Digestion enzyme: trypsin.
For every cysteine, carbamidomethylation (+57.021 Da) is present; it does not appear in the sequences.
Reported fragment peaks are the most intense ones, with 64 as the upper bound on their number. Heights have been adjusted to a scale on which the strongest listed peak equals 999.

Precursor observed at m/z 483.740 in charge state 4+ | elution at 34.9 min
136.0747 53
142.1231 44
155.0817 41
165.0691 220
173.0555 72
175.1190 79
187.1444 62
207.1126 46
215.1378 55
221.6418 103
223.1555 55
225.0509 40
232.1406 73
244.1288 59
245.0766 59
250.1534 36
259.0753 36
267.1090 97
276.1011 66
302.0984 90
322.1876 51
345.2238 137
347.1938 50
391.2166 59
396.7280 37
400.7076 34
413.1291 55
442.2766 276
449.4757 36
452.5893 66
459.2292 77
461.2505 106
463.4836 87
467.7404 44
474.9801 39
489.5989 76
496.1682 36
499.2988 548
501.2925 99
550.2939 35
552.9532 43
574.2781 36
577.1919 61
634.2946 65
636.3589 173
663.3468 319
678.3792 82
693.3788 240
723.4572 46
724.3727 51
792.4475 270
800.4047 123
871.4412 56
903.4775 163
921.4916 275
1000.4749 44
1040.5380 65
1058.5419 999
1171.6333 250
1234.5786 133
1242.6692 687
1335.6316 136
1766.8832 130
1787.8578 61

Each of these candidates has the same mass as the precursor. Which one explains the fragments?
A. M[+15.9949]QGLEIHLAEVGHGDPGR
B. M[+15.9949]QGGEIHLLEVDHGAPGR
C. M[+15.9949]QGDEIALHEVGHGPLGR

Answer C: M[+15.9949]QGDEIALHEVGHGPLGR. Matched b and y ions: 5 for A, 5 for B and 23 for C.

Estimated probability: 0.99
Marked peaks: 155.0817 internal GP | 173.0555 internal GD | 175.1190 y1 | 221.6418 y4^2 | 232.1406 y2 | 245.0766 internal DE | 250.1534 y5^2 | 259.0753 b2-NH3 | 267.1090 internal HE | 276.1011 b2 | 302.0984 internal GDE | 322.1876 internal ALH | 345.2238 y3 | 347.1938 y7^2 | 391.2166 y11^3 | 396.7280 y8^2 | 442.2766 y4 | 452.5893 y13^3 | 461.2505 y9^2 | 467.7404 precursor-CH4SO^4 | 499.2988 y5 | 552.9532 y16^3 | 577.1919 b5 | 636.3589 y6 | 678.3792 y13^2 | 693.3788 y7 | 792.4475 y8 | 903.4775 y9-H2O | 921.4916 y9 | 1040.5380 y10-H2O | 1058.5419 y10 | 1171.6333 y11 | 1242.6692 y12 | 1766.8832 y17-H2O